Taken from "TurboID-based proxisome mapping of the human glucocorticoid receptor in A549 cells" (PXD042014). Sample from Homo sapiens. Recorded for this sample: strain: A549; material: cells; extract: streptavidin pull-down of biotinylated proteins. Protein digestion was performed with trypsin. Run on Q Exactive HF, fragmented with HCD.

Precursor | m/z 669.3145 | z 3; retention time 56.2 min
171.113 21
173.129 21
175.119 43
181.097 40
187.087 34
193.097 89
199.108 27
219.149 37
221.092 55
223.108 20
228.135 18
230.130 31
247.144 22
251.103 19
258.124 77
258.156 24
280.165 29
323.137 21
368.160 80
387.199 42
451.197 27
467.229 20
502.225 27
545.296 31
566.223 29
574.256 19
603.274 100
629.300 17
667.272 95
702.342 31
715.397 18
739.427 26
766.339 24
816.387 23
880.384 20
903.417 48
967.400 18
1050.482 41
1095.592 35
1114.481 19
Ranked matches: {"GYFVQPTVFSNVTDEM(+15.99)R": "99%"}
Modifications: oxidation on M16 | Theoretical neutral mass: 2004.9251 Da | Backbone bonds with an ion: 10 of 16 | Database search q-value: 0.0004 | Taxon: Homo sapiens | Precursor neutral mass: 2004.922 Da
Annotated peaks:
175.119,y1
193.097,a2
221.092,b2
258.156,y2-CH4SO
368.160,b3
387.199,y3-CH4SO
451.197,y3
467.229,b4
502.225,y4-CH4SO
566.223,y4
603.274,y5-CH4SO
667.272,y5
702.342,y6-CH4SO
766.339,y6
816.387,y7-CH4SO
880.384,y7
903.417,y8-CH4SO
1050.482,y9-CH4SO
1114.481,y9